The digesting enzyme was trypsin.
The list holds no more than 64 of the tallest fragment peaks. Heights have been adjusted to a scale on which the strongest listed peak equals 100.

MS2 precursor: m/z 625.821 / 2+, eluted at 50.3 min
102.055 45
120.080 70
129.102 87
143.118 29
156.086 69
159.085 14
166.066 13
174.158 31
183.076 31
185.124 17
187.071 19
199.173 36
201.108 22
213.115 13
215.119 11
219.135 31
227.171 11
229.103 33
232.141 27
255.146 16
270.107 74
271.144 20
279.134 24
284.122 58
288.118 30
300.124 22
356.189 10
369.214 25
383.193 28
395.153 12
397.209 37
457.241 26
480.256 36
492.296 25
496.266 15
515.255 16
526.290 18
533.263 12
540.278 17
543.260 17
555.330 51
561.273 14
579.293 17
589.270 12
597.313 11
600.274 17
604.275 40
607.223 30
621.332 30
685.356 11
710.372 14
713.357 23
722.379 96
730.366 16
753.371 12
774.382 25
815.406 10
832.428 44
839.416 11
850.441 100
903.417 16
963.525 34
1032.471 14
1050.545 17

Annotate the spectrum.
232.141 is y2 +GR | 492.296 is y4 +FL | 621.332 is y5 +E | 722.379 is y6 +T | 850.441 is y7 +Q | 963.525 is y8 +L | 1050.545 is y9 +S | 288.118 is b3 +(ac)-SAS | 832.428 is y7-H2O | 183.076 is b2-H2O | 270.107 is b3-H2O | 383.193 is b4-H2O | 102.055 is a1 | 120.080 is immonium F

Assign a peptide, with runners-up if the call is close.
(ac)-SASLQTEFLGR
Confidence in the match: near certain
Other contenders: -

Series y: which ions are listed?
y2, y4, y5, y6, y7, y8 and y9.

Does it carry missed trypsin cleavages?
Missed sites: 0.

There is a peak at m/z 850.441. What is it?
m/z 850.441 represents y7, namely the last 7 residues (QTEFLGR), charge 1+.